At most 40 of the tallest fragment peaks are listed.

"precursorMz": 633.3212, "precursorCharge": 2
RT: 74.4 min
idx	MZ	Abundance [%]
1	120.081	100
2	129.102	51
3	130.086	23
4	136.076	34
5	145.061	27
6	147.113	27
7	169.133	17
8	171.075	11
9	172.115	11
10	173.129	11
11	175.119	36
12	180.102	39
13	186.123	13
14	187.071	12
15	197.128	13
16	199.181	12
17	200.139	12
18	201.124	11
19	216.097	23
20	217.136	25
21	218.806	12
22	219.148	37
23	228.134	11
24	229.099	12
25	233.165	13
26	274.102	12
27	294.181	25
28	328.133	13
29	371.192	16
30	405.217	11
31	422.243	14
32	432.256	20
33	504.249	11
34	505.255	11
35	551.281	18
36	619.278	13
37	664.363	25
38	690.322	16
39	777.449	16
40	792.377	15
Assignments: y(1) = 147.113; y(2) = 294.181; y(3) = 422.243; y(4) = 551.281; y(5) = 664.363; y(6) = 777.449; b(2) = 145.061; b(3) = 274.102; y(1)-H2O = 129.102; y(1)-NH3 = 130.086; y(3)-NH3 = 405.217; internal LEQ = 371.192; F immonium = 120.081
Likeliest peptide: SGESQLLEQFK (confident, 99%)
PTMs: none
Formula: C55H88N14O20
Calculated mass: 1264.6299 Da
Precursor mass error: -1.6 ppm
Matched intensity: 44%
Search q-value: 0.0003
Taxon: Proteus mirabilis
Measured neutral mass: 1264.628 Da

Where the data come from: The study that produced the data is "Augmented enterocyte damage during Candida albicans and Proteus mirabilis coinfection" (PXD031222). Species listed for the study: Candida albicans and Proteus mirabilis HI4320. Sample conditions: strain: HI4320; medium: KBM cell culture medium; treatment: none (unconditioned medium); time: 5 h. Digestion protease: trypsin. Instrument = Q Exactive HF.